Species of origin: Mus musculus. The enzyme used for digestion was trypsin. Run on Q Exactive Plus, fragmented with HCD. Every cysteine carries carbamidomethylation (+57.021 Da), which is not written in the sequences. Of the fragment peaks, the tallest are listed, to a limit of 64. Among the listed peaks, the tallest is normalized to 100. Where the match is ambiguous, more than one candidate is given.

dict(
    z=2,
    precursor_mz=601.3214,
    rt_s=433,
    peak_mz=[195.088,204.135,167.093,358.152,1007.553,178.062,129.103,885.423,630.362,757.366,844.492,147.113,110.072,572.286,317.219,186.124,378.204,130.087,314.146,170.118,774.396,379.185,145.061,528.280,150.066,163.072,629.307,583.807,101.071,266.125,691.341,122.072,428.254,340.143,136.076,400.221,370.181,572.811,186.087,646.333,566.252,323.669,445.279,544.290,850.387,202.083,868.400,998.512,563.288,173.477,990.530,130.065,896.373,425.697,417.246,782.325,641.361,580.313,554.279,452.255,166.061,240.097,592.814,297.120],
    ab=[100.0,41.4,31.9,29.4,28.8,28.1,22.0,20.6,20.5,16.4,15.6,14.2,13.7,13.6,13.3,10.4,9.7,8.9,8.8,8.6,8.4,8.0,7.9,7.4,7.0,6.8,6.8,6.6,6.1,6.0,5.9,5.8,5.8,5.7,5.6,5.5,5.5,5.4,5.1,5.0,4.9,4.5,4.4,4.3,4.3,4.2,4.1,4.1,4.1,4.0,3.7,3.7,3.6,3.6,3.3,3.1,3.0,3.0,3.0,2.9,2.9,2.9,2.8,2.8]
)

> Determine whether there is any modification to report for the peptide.
Yes, it is modified: hydroxyisobutyrylation on K4.

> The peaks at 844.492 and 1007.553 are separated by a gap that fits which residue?
The difference is 163.061, which corresponds to tyrosine (Y), residue mass 163.063.

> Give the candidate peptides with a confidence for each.
GHYK(+86.04)GQQIGK (0.90)

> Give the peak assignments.
195.09 -> b2; 204.14 -> y2; 167.09 -> a2; 358.15 -> b3; 1007.55 -> y8; 129.10 -> y1-H2O; 885.42 -> b7; 630.36 -> y6; 757.37 -> b6; 844.49 -> y7; 147.11 -> y1; 110.07 -> H immonium; 572.29 -> b4; 317.22 -> y3; 186.12 -> y2-H2O; 378.20 -> internal-YK(+86.04); 130.09 -> y1-NH3; 314.15 -> internal-GQQ; 379.19 -> b6 2+; 528.28 -> internal-K(+86.04)GQQ; 629.31 -> b5; 101.07 -> Q immonium; 428.25 -> y4-NH3; 340.14 -> b3-H2O; 136.08 -> Y immonium; 400.22 -> internal-K(+86.04)GQ; 370.18 -> b6-H2O 2+; 572.81 -> y9 2+; 186.09 -> internal-GQ; 445.28 -> y4; 544.29 -> a4; 868.40 -> b7-NH3; 998.51 -> b8; 563.29 -> internal-YK(+86.04)GQ; 990.53 -> y8-NH3; 554.28 -> b4-H2O; 592.81 -> p-NH3 2+

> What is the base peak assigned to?
The signal at m/z 195.088 corresponds to b2, namely the first 2 residues (GH), charge 1+.